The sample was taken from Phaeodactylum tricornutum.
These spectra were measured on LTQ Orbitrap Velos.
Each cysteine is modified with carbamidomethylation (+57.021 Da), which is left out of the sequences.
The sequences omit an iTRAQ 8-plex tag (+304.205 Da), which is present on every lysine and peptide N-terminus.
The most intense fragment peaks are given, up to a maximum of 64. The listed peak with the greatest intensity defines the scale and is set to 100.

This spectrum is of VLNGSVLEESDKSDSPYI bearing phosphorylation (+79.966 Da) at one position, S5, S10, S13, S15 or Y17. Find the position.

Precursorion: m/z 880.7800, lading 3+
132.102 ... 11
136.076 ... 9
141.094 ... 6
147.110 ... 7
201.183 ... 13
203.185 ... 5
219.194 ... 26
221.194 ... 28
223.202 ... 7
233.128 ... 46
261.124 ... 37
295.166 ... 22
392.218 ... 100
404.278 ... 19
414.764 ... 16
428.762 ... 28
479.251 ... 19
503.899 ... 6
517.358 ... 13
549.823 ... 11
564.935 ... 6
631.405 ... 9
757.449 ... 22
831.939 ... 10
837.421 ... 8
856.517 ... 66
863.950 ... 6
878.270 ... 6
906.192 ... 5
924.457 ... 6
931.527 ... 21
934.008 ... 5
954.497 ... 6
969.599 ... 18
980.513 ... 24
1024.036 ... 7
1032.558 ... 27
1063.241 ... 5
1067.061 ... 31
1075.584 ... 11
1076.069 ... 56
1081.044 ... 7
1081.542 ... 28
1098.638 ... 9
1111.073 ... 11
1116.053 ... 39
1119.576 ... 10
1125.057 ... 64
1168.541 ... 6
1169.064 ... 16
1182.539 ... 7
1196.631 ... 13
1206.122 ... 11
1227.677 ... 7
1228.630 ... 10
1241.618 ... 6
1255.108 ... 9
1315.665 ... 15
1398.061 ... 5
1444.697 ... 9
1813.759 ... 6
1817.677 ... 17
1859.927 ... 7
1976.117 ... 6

Judged by b8 at 1196.631, y9 at 1315.665 and y10 at 1444.697, the fit is to S5 and not to S10. What is seen for b12²⁺ at 980.513, b8 at 1196.631 and y10 at 1444.697 fits S5 and does not fit S13. y4 at 479.251, b12²⁺ at 980.513 and b14²⁺ at 1081.542: consistent with S5, not with S15. Assigned site S5: VLNGS[+79.9663]VLEESDKSDSPYI.

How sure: 99%
Annotated peaks:
132.10	y1
295.17	y2
392.22	y3
479.25	y4
1228.63	y8
1315.67	y9
1444.70	y10
404.28	b1
517.36	b2
631.41	b3
954.50	b6
1196.63	b8
980.51	b12²⁺
1024.04	b13²⁺
1081.54	b14²⁺
1125.06	b15²⁺
1255.11	b17²⁺
757.45	b5-H3PO4
837.42	b5-H2O
856.52	b6-H3PO4
969.60	b7-H3PO4
1098.64	b8-H3PO4
1227.68	b9-H3PO4
931.53	b12-H3PO4²⁺
1032.56	b14-H3PO4²⁺
1076.07	b15-H3PO4²⁺
1116.05	b15-H2O²⁺
1206.12	b17-H3PO4²⁺
233.13	int. PY-CO
261.12	int. PY
136.08	imm. Y